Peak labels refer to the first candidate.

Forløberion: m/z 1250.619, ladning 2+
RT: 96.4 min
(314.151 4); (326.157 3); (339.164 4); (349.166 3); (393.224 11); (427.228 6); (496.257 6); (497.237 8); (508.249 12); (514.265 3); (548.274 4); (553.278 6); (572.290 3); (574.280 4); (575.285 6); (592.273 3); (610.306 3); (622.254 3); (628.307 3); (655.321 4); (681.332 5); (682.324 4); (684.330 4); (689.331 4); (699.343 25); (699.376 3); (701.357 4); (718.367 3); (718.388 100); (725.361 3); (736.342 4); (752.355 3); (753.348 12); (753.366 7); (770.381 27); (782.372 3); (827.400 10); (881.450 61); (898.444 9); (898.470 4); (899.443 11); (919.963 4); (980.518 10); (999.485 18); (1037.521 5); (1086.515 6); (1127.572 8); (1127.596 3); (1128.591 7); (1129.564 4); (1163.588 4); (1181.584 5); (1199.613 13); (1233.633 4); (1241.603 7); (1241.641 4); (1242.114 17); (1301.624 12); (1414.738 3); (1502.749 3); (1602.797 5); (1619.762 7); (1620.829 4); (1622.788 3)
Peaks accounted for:
ion	m/z
b4-NH3	339.16
y3	393.22
b5	427.23
b6-H2O	496.26
b6-NH3	497.24
y4	508.25
b6	514.27
b7-H2O	553.28
b8-H2O	610.31
b8	628.31
b9-H2O	681.33
b9-NH3	682.32
b9	699.34
y6-NH3	701.36
y6	718.39
b10-H2O	752.36
b10-NH3	753.35
b10	770.38
b11	827.40
y7	881.45
b12	898.44
y8	980.52
b13	999.49
y20++	1037.52
b14	1086.52
y9	1127.60
y22++	1129.56
b15-H2O	1181.58
b15	1199.61
prec-H2O++	1241.60
prec-NH3++	1242.11
y10	1301.62
y11	1414.74
y13	1602.80
b18	1619.76
Best hit: AGNLASGGAAGATSLC(pam)FVYPLDFAR 99%
PTMs: propionamide on C16 | Calculated mass: 2499.2216 Da | Neutral mass: 2499.223 Da

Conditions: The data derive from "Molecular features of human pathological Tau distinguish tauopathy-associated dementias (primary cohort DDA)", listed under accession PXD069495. The biological source of the sample is Homo sapiens. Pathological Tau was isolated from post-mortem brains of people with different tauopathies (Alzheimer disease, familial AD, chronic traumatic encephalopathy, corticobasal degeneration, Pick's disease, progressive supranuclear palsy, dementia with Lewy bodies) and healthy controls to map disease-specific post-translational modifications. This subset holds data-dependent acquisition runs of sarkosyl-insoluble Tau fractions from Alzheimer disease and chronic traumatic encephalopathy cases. Sample details: material: cerebral cortex; clinical group: Alzheimer disease; extract: sarkosyl-insoluble fraction. Proteins were digested with trypsin. The data come from timsTOF Pro.